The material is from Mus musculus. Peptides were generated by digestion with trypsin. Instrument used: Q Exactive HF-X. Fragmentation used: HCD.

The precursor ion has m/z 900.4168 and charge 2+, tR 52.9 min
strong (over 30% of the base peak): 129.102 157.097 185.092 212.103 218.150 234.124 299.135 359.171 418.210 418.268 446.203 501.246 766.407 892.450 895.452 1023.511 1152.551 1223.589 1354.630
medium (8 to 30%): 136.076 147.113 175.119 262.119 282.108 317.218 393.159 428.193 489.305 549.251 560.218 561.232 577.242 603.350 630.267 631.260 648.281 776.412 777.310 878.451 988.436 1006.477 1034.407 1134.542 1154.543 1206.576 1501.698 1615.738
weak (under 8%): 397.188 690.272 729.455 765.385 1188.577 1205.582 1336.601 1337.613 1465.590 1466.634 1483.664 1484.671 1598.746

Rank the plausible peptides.
SPNFMAEQEYNATVAK - high, 99%

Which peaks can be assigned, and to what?
mz,ion
129.102,y1-H2O
136.076,Imm-Y
147.113,y1
157.097,a2
185.092,b2
212.103,int(PN)
218.150,y2
234.124,int(NF-CO)
262.119,int(NF)
282.108,b3-NH3
299.135,b3
317.218,y3
359.171,int(PNF)
393.159,int(NFM)
418.210,a4
418.268,y4
428.193,b4-H2O
446.203,b4
489.305,y5
549.251,a5
560.218,b5-NH3
577.242,b5
603.350,y6
630.267,b6-H2O
631.260,b6-NH3
648.281,b6
766.407,y7
895.452,y8
1006.477,y9-NH3
1023.511,y9
1134.542,y10-H2O
1152.551,y10
1205.582,y11-H2O
1223.589,y11
1337.613,y12-NH3
1354.630,y12
1484.671,y13-NH3
1501.698,y13
1615.738,y14

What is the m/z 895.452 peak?
The annotation at m/z 895.452 is y8, which stands for the last 8 residues (EYNATVAK), charge 1+.

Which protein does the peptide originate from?
Lysine-specific demethylase 4C (Kdm4c, Q8VCD7), residues 623 to 638.

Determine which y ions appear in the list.
y1, y2, y3, y4, y5, y6, y7, y8, y9, y10, y11, y12, y13 and y14.